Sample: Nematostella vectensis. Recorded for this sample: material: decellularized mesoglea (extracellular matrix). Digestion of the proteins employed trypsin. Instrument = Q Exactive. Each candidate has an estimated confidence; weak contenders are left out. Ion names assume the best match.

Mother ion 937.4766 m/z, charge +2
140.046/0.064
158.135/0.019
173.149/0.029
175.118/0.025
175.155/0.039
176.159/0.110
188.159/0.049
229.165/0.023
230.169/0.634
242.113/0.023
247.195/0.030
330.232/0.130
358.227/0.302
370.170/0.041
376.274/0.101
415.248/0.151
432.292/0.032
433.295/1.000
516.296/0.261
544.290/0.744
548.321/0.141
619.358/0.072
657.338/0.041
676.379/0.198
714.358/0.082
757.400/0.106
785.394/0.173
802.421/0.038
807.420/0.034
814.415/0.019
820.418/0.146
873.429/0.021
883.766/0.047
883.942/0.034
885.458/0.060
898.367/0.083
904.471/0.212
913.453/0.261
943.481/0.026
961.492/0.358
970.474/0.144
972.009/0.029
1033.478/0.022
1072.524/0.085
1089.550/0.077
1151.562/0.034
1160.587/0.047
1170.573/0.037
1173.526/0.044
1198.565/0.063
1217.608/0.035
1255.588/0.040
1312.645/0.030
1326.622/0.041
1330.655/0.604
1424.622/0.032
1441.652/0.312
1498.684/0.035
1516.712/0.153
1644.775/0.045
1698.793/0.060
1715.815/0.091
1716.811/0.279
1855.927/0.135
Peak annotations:
y1 +K[TMT6plex] 376.274
y2 +G 433.295
y3 +D 548.321
y4 +A 619.358
y5 +G 676.379
y6 +M 807.420
y7 +P 904.471
y8 +G 961.492
y9 +Q 1089.550
y10 +A 1160.587
y11 +G 1217.608
y12 +P[Oxidation] 1330.655
y14 +GE 1516.712
b1 +[TMT6plex]-Q 358.227
b2 +G 415.248
b3 +E 544.290
b4 +P[Oxidation] 657.338
b5 +G 714.358
b6 +A 785.394
b7 +Q 913.453
b8 +G 970.474
b10 +PM 1198.565
b11 +G 1255.588
b12 +A 1326.622
b13 +D 1441.652
b14 +G 1498.684
y8-H2O 943.481
y9-NH3 1072.524
y12-H2O 1312.645
b13-NH3 1424.622
a1 330.232
a3 516.296
a6 757.400
a7 885.458
a10 1170.573
internal-P[Oxidation]GA 242.113
internal-P[Oxidation]GAQ 370.170
tag ion 230.169
Top candidate: [TMT6plex]-QGEP[Oxidation]GAQGPMGADGK[TMT6plex] (high, 99%)
Modified residues: a TMT 6/10/11-plex tag on the N-terminus, oxidation on P4 and a TMT 6/10/11-plex tag on K15 | Calculated mass: 1872.9406 Da | Precursor mass error: -1.0 ppm | Bond coverage: 14 of 14 | Organism: Nematostella vectensis | Neutral mass: 1872.939 Da | Stretches of unproven order: none